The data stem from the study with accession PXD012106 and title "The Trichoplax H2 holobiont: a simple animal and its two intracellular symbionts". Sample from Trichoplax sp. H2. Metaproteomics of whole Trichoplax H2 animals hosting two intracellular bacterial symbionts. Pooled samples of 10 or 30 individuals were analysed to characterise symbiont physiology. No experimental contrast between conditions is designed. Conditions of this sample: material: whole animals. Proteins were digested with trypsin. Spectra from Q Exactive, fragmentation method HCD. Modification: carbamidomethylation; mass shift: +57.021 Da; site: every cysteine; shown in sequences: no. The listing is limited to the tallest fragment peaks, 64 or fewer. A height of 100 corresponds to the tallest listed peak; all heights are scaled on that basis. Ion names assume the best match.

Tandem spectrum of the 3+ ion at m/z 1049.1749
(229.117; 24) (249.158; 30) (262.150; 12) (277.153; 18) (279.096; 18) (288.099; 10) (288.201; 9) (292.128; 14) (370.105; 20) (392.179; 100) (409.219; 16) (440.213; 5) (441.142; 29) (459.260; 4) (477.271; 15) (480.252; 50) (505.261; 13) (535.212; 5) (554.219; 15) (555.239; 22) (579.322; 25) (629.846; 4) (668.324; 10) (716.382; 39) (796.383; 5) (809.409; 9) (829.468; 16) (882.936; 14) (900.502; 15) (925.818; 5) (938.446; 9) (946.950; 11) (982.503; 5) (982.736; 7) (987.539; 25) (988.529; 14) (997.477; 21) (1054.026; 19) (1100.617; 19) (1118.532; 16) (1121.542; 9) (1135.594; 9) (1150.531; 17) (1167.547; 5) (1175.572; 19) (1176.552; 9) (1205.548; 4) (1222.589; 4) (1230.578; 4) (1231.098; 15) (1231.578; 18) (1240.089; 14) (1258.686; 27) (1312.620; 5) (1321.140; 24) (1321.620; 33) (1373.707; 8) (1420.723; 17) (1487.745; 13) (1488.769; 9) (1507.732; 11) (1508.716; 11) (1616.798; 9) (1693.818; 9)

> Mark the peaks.
262.150 y2 +SR
409.219 y3 +F
480.252 y4 +A
579.322 y5 +V
716.382 y6 +H
829.468 y7 +L
900.502 y8 +A
987.539 y9 +S
1100.617 y10 +L
1258.686 y12 +GT
629.846 y12²⁺
1373.707 y13 +D
1487.745 y14 +N
1616.798 y15 +E
946.950 y17²⁺ +EF
997.477 y18²⁺ +T
1054.026 y19²⁺ +L
1118.532 y20²⁺ +E
1175.572 y21²⁺ +N
1321.140 y23²⁺ +YQ
229.117 b2 +ID
392.179 b3 +Y
505.261 b4 +L
668.324 b5 +Y
796.383 b6 +Q
938.446 y17-NH3²⁺
1230.578 y22-H2O²⁺
1231.098 y22-NH3²⁺
1312.620 y23-NH3²⁺
1507.732 y26-H2O²⁺
477.271 a4
249.158 internal-YL-CO
277.153 internal-YL
279.096 internal-DY
292.128 internal-YQ
440.213 internal-YLY
535.212 internal-YQNE
555.239 internal-DYLY

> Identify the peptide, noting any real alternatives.
IDYLYQNELTEFENDGTLSALHVAFSR
Confidence: almost certain

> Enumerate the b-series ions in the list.
b2, b3, b4, b5 and b6.

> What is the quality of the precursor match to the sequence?
The calculated m/z is 1049.1753, so the error is -0.4 ppm.

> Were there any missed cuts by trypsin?
Zero missed sites.

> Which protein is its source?
NADPH--cytochrome P450 reductase (TRIADDRAFT_63169, B3RJK4, Trichoplax adhaerens), residues 561 to 587.